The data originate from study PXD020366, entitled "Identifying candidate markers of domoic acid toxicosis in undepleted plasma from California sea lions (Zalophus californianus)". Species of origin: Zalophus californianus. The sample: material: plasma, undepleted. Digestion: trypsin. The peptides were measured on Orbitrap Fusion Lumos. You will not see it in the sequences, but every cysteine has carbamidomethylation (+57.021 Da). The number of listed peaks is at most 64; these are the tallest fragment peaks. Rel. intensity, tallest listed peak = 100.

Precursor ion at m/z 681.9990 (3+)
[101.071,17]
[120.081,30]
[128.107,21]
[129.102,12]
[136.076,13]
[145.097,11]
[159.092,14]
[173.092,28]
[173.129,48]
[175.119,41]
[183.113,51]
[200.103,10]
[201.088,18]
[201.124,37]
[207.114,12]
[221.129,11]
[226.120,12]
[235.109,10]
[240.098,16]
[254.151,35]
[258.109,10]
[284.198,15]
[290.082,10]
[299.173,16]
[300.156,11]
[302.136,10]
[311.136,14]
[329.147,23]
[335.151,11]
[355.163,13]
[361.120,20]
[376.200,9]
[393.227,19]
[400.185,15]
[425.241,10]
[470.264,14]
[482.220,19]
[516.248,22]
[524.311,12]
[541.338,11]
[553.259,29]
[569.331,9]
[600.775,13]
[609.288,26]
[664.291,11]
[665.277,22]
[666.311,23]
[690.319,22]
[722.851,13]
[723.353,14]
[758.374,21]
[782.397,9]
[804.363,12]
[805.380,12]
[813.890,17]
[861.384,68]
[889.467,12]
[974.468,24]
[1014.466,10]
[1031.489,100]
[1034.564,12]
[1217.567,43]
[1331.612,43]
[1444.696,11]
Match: VTAEQALNWGLGNHAFCR
Probability: 99%
PTMs: only the fixed ones
Molecular formula: C89H134N28O26S
Calculated mass: 2042.9745 Da
Share of listed intensity explained: 75%
Species: Zalophus californianus
Observed mass: 2042.975 Da
Peak annotations: 175.119: y1, 335.151: y2, 482.220: y3, 553.259: y4, 690.319: y5, 804.363: y6, 861.384: y7, 974.468: y8, 1031.489: y9, 516.248: y9^2, 1217.567: y10, 609.288: y10^2, 1331.612: y11, 666.311: y11^2, 1444.696: y12, 722.851: y12^2, 758.374: y13^2, 201.124: b2, 1014.466: y9-NH3, 600.775: y10-NH3^2, 813.890: y14-NH3^2, 183.113: b2-H2O, 254.151: b3-H2O, 173.129: a2, 145.097: internal TA-CO, 173.092: internal TA, 200.103: internal QA, 201.088: internal AE, 240.098: internal EQ-H2O, 258.109: internal EQ, 299.173: internal ALN, 302.136: internal TAE, 311.136: internal AEQ-H2O, 329.147: internal AEQ, 400.185: internal AEQA, 101.071: immonium Q, 120.081: immonium F, 159.092: immonium W, 723.353: y12^2 isotope